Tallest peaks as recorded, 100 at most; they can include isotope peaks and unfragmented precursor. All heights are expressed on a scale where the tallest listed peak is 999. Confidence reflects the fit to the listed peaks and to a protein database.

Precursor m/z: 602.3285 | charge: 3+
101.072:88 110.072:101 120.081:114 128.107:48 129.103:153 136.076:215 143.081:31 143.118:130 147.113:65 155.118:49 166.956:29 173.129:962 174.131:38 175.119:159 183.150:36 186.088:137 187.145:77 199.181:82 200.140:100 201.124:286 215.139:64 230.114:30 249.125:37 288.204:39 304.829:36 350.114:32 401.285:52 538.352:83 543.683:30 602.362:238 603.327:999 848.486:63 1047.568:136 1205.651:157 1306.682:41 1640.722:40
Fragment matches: 101.072 is Imm-Q, 110.072 is Imm-H, 120.081 is Imm-F, 136.076 is Imm-Y, 143.081 is AA internal, 173.129 is a2, 174.131 is a2 iso1, 175.119 is y1, 186.088 is AN internal, 187.145 is LT-CO internal, 201.124 is b2, 215.139 is LT internal, 230.114 is SAA internal, 288.204 is y2, 401.285 is y3, 538.352 is y4, 848.486 is y6, 1047.568 is y8, 1205.651 is y10, 1306.682 is y11
Suggested sequence: TVANLTSAAQYFHILR
Assignment confidence: firm, 99%
Molecular formula: C82H129N23O23
Theoretical neutral mass: 1803.9632 Da
Mass error: +0.3 ppm
Share of listed intensity explained: 58%
Cleavages seen: 9 of 15
Protein match: 2-oxoglutarate dehydrogenase E1 component (odhA, P23129)
Residues: 751-766
Protein's organism: Bacillus subtilis
Observed mass: 1803.964 Da
Specificity: one end was not made by the enzyme
Order not fixed by the main ion series: T1-V2, A3-L5, S7-A8, A9-Q10, Y11-F12

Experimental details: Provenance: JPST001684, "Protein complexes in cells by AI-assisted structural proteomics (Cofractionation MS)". In terms of species, the sample is from Bacillus subtilis subsp. subtilis str. 168. Experimental condition: strain: 168. Protease used: trypsin. Note that the instrument was Q Exactive.